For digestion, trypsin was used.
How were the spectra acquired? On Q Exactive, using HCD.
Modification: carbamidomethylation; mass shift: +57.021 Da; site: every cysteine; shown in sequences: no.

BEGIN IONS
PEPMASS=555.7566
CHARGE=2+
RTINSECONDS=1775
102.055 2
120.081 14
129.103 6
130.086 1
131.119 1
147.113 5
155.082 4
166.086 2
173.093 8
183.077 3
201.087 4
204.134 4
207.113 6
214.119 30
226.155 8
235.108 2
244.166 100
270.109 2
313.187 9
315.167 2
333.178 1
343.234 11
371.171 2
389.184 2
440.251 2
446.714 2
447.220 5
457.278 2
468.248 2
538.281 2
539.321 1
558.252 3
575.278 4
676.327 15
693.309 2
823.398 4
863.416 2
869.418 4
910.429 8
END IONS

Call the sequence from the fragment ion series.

In neutral form, the 2+ precursor at m/z 555.7566 has a mass of 1109.499 Da.

We read the y series from the C-terminus, starting from water plus a proton (19.018):
y1 147.113: +128.095 = K
y2 204.134: +57.021 = G
y3 333.178: +129.044 = E
y4 447.220: +114.042 = N
y5 575.278: +128.058 = Q
y6 676.327: +101.049 = T
y7 823.398: +147.071 = F
y8 910.429: +87.031 = S
MH+ minus the last y ion: 200.08 = tentatively A + E, order unknown

Partial sequence: (200.08 Da)SFTQNEGK.

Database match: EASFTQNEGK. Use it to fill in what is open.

- EA: calculated 200.080, observed 200.08
Calculated mass 1109.499 Da; observed 1109.499 Da.

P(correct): 0.99
Fragment matches: 147.113 (y1) | 204.134 (y2) | 333.178 (y3) | 447.220 (y4) | 575.278 (y5) | 676.327 (y6) | 823.398 (y7) | 910.429 (y8) | 201.087 (b2) | 129.103 (y1-18) | 130.086 (y1-17) | 315.167 (y3-18) | 558.252 (y5-17) | 446.714 (y8-18^2) | 183.077 (b2-18) | 270.109 (b3-18) | 102.055 (a1) | 173.093 (a2) | 120.081 (imm. F)